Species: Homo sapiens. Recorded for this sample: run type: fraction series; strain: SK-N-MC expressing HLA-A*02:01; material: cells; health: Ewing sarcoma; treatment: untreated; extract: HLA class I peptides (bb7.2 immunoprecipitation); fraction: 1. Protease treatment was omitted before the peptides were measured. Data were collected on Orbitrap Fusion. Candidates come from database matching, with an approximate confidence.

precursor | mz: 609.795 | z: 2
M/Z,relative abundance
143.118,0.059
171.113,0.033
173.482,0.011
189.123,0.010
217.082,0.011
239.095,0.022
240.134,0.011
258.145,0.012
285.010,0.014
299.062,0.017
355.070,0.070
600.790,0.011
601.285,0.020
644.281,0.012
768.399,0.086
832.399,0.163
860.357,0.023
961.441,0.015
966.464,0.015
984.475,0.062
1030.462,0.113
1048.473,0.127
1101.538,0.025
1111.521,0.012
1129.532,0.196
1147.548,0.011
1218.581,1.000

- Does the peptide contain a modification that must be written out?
  Yes, the peptide is modified: oxidation on M6.

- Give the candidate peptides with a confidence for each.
  AVSEPM[Oxidation]RDQVA 0.99

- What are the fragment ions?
  a2 (143.118), b2 (171.113), y2 (189.123), b3-H2O (240.134), b3 (258.145), precursor-H2O²⁺ (600.790), precursor-NH3²⁺ (601.285), int(PM[Oxidation]RDQ) (644.281), y7-CH4SO (768.399), y7 (832.399), y8 (961.441), b9-CH4SO (966.464), y9-CH4SO (984.475), b9 (1030.462), y9 (1048.473), a10 (1101.538), b10-H2O (1111.521), b10 (1129.532), y10 (1147.548), precursor (1218.581)

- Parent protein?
  Sterol-4-alpha-carboxylate 3-dehydrogenase, decarboxylating (NSDHL, Q15738), residues 4 to 14.

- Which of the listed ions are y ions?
  y2, y7, y8, y9 and y10.

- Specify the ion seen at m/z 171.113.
  Assignment for m/z 171.113: b2, i.e. the first 2 residues (AV), charge 1+.

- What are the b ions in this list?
  b2, b3, b9 and b10.